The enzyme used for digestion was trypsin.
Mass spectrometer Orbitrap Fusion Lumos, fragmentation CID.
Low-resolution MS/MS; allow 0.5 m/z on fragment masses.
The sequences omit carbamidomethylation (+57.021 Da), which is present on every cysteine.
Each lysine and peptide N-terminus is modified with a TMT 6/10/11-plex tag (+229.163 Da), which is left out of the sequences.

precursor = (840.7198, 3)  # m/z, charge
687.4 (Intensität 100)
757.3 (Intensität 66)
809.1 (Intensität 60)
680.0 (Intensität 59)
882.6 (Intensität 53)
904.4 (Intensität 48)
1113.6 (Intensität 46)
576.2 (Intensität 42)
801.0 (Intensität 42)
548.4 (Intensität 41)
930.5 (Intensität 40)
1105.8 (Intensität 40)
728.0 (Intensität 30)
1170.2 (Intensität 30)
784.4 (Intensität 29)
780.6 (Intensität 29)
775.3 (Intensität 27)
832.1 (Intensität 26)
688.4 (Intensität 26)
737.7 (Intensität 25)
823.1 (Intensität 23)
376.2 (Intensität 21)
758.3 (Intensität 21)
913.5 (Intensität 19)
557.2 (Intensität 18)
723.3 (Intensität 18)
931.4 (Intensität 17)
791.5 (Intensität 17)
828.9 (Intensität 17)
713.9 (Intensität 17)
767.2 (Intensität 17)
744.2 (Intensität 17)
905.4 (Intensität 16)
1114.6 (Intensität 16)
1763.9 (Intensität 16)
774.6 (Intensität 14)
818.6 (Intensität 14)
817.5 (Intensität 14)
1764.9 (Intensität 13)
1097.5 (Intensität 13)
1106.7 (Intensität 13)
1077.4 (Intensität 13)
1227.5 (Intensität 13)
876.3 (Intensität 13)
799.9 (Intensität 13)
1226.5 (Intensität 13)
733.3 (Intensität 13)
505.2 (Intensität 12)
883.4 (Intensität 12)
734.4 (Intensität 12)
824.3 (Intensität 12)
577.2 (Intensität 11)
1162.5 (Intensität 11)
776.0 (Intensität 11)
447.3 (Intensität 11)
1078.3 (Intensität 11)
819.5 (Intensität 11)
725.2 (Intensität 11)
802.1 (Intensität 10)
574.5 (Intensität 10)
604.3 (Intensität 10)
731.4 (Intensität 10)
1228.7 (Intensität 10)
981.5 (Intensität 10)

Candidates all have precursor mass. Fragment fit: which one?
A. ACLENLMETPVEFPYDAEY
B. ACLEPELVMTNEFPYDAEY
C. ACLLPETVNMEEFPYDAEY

The answer is C. Ion types: b and y; matched: 6 for A, 4 for B and 10 for C.

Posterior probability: 0.99
Peak annotations:
  574.5 b3
  680.0 b10²⁺
  687.4 b4
  688.4 b4 13C
  757.3 y6
  758.3 y6 13C
  784.4 b5
  799.9 b12-H2O²⁺
  809.1 b12²⁺
  882.6 b13²⁺
  904.4 y7
  905.4 y7 13C
  913.5 b6
  1105.8 b17²⁺
  1113.6 b8
  1114.6 b8 13C
  1162.5 y9
  1170.2 b18²⁺
  1227.5 b9
  1228.7 b9 13C
  1763.9 b13
  1764.9 b13 13C